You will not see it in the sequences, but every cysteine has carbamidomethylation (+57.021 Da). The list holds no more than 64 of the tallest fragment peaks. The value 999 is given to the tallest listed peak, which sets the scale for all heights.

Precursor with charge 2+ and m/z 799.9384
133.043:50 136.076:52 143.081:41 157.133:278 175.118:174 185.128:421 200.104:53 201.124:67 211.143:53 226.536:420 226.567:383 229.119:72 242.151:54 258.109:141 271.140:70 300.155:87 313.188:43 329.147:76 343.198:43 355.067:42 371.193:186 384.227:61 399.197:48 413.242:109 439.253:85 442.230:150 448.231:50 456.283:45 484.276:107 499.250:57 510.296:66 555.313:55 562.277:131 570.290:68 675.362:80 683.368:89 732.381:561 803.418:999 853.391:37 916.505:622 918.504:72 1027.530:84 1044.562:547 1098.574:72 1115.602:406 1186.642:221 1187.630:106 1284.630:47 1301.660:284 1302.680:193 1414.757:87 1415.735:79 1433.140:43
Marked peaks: 175.118 (y1 +R) | 448.231 (y3 +CL) | 562.277 (y4 +N) | 675.362 (y5 +L) | 732.381 (y6 +G) | 803.418 (y7 +A) | 916.505 (y8 +I) | 1044.562 (y9 +Q) | 1115.602 (y10 +A) | 1186.642 (y11 +A) | 1301.660 (y12 +D) | 1414.757 (y13 +L) | 185.128 (b2 +AL) | 413.242 (b4 +LD) | 484.276 (b5 +A) | 555.313 (b6 +A) | 683.368 (b7 +Q) | 1027.530 (y9-NH3) | 1098.574 (y10-NH3) | 1284.630 (y12-NH3) | 157.133 (a2) | 456.283 (a5) | 143.081 (int(AA)) | 200.104 (int(AQ)) | 201.124 (int(LD-CO)) | 229.119 (int(LD)) | 242.151 (int(QI)) | 258.109 (int(DAA)) | 271.140 (int(AAQ)) | 300.155 (int(LDA)) | 313.188 (int(AQI)) | 371.193 (int(LDAA)) | 384.227 (int(AAQI)) | 133.043 (C(cam) immonium)
Best match: ALLDAAQIAGLNCLR, near certain, 99%
Chemical formula: C68H119N21O21S
Mass error: +0.8 ppm
Matched intensity: 76%
Backbone bonds with an ion: 12 of 14
Source protein: Heat shock protein 70 (FOMPIDRAFT_1025113, S8DVH0)
Neutral mass: 1597.862 Da
Residues the ladder does not order: A1-L2, C13-L14

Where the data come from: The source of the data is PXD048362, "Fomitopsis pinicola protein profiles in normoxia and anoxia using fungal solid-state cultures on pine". Sample from Fomitopsis pinicola. Digestion: trypsin. MS used: Orbitrap Exploris 480.